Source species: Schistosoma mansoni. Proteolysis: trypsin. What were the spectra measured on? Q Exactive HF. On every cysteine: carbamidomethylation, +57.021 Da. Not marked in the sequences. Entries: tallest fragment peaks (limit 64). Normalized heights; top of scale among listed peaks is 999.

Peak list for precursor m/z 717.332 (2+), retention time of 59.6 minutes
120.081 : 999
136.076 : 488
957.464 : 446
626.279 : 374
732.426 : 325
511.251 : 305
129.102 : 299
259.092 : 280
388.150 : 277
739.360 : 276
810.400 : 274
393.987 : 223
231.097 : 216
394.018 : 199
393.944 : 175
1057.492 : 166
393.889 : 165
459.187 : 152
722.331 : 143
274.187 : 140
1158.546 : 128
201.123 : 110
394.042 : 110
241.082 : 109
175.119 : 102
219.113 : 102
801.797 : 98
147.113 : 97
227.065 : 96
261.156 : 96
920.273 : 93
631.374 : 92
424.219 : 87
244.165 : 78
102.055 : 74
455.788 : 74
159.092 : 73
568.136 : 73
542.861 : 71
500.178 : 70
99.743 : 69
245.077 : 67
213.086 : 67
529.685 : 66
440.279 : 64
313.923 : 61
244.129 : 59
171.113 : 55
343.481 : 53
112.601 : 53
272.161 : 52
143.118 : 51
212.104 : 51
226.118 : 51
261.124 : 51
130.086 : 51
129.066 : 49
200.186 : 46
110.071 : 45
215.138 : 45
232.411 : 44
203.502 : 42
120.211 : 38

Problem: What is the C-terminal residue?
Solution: K, that is, lysine.

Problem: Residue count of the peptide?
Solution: Number of residues: 12.

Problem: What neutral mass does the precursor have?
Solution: 1432.649 Da; that is (m/z − 1.00728) times 2.

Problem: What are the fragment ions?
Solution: a1 (102.055), immonium F (120.081), y1-H2O (129.102), y1-NH3 (130.086), immonium Y (136.076), y1 (147.113), int. FA (219.113), a2 (231.097), b2-H2O (241.082), y2-NH3 (244.129), b2 (259.092), y2 (261.156), b3-H2O (388.150), y3 (424.219), b4-H2O (459.187), y4 (511.251), y5 (626.279), y6-NH3 (722.331), y6 (739.360), y7 (810.400), y8 (957.464), y10-NH3 (1158.546)

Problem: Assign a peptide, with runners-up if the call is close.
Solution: EEFAFAIDSYNK (99%)

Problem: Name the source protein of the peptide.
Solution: peptidylprolyl isomerase (A0A3Q0KES4), residues 197 to 208 (shared; other genes: 1).

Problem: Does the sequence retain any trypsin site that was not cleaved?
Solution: No, none.

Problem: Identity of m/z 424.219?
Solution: m/z 424.219 is due to y3, that is, the last 3 residues (YNK), charge 1+.